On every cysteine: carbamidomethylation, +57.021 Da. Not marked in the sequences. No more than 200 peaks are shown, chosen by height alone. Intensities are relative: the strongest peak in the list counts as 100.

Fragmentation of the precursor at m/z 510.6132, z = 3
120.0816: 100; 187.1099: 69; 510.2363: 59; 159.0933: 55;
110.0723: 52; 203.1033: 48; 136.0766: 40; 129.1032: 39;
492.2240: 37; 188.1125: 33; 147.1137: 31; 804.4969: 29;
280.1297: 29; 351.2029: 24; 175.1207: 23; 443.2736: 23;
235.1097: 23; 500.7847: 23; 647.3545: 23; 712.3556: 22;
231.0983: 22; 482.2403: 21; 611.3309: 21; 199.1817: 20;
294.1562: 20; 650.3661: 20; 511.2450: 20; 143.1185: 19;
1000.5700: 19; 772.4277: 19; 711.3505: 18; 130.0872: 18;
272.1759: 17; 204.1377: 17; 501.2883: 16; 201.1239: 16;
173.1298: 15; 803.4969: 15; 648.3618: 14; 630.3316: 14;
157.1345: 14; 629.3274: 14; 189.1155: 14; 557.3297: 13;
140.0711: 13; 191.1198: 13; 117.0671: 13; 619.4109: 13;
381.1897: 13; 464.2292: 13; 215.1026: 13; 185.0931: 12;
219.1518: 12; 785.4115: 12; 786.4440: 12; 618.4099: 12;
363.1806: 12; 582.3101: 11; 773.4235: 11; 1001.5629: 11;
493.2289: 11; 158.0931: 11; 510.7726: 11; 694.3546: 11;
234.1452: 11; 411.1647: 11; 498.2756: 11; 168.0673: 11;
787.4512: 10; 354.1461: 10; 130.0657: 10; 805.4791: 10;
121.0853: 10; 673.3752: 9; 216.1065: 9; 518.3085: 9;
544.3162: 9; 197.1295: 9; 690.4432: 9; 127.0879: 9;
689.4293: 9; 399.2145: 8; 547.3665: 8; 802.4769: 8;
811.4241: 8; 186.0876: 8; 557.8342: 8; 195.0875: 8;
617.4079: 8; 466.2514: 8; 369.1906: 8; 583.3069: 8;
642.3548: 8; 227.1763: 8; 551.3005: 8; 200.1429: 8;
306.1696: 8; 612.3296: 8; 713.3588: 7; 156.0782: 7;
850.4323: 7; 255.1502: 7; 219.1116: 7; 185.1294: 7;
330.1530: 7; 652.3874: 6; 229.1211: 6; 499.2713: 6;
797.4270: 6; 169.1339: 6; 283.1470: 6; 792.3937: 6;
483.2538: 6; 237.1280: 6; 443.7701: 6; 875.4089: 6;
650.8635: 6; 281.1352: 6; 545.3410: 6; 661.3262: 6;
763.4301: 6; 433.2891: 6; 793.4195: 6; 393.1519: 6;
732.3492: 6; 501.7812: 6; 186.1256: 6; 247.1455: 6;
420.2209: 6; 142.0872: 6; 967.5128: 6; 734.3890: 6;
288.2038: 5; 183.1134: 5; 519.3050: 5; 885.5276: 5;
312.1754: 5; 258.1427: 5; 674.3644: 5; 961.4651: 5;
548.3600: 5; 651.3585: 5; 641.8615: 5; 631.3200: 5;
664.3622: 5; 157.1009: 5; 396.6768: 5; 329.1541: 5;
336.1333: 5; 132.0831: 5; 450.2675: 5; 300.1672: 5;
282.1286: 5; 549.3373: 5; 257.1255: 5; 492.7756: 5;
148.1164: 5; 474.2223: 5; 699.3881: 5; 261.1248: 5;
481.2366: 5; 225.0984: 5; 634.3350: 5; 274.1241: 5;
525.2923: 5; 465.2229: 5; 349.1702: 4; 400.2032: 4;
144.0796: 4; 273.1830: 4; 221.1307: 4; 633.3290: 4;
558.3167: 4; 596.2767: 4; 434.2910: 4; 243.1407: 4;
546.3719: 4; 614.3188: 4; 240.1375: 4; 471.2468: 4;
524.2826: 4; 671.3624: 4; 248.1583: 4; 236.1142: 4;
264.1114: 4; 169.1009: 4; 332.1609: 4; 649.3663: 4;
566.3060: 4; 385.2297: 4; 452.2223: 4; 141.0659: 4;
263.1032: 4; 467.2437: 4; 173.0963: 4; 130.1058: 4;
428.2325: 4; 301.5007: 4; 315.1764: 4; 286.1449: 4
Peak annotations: 147.1137 y1, 204.1377 y2, 351.2029 y3, 450.2675 y4, 549.3373 y5, 885.5276 y8, 443.2736 y8++, 1000.5700 y9, 500.7847 y9++, 557.3297 y10++, 650.3661 y11++, 231.0983 b2, 129.1032 y1-H2O, 130.0872 y1-NH3, 186.1256 y2-H2O, 187.1099 y2-NH3, 641.8615 y11-NH3++, 482.2403 b8-H2O++, 203.1033 a2, 110.0723 imm. H, 120.0816 imm. F, 159.0933 imm. W, 121.0853 imm. F isotope, 130.1058 y1-H2O isotope, 148.1164 y1 isotope, 501.2883 y9++ isotope, 557.8342 y10++ isotope, 650.8635 y11++ isotope
Top candidate: TEWLDGK(me)HVVFGK
Match confidence: more likely than not

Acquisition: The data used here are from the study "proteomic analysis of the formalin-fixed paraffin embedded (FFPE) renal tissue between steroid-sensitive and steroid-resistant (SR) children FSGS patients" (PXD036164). The sample was obtained from Homo sapiens. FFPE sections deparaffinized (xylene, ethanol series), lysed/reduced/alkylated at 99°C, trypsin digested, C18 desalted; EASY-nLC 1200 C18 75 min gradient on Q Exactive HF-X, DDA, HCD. Recorded for this sample: material: kidney biopsy, formalin-fixed paraffin-embedded; clinical group: focal segmental glomerulosclerosis (children). Digestion: trypsin. Fragmentation: HCD.